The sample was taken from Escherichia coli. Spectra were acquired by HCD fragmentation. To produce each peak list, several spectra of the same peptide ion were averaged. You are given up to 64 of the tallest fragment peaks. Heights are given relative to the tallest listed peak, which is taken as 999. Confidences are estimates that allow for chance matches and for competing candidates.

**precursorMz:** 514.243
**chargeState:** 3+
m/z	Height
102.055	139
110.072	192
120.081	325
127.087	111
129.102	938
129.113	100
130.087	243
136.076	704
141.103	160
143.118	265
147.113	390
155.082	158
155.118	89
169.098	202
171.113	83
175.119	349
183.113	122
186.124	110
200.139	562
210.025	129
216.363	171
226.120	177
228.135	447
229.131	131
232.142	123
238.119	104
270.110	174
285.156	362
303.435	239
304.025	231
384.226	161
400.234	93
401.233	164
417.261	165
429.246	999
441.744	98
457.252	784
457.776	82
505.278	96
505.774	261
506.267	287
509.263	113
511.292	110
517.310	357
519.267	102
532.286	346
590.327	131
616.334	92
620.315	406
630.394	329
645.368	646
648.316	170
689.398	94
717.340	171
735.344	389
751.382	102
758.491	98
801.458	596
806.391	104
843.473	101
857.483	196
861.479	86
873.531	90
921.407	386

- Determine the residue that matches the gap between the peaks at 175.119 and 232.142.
  A residue mass of 57.021, that of glycine (G), matches the observed gap of 57.023.

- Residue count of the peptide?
  Residue count: 14.

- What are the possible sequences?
  GRTGFESADYPQGR (0.99)

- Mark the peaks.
  y1 = 175.119 | y2 = 232.142 | y4 = 457.252 | y4++ = 229.131 | y5 = 620.315 | b5 = 519.267 | b6 = 648.316 | b7 = 735.344 | b8 = 806.391 | b9 = 921.407 | b7-H2O = 717.340 | immonium E = 102.055 | immonium F = 120.081 | immonium R = 129.113 | immonium Y = 136.076

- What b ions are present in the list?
  b5, b6, b7, b8 and b9.